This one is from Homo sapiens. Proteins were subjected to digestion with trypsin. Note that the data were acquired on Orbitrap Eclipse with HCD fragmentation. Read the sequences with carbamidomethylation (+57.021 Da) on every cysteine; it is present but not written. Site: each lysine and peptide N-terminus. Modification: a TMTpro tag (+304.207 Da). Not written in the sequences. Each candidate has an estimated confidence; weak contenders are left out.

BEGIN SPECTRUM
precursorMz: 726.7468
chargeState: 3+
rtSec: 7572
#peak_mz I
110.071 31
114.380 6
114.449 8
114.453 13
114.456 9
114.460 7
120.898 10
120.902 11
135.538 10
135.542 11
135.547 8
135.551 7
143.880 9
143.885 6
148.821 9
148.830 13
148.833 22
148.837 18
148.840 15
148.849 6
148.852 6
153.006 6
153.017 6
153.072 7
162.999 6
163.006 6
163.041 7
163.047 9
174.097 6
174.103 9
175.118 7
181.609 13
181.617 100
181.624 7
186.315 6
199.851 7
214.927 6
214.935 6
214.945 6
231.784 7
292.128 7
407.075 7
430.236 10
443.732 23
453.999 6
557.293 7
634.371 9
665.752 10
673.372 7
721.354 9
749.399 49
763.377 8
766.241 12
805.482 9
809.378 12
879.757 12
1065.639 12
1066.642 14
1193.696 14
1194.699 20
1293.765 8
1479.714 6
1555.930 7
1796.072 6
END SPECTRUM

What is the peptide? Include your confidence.
LTDDHVQFLIYQILR
Confidence: 0.99

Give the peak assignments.
175.118 y1, 805.482 y6, 1065.639 y8, 1193.696 y9, 634.371 b3, 749.399 b4, 443.732 b5^2, 557.293 b7^2, 110.071 H immonium, 1066.642 y8 isotope, 1194.699 y9 isotope

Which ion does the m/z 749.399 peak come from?
The peak at m/z 749.399 is assigned to b4, which represents the first 4 residues (LTDD), charge 1+.

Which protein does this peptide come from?
Mitogen-activated protein kinase 14 (MAPK14, Q16539), residues 122 to 136.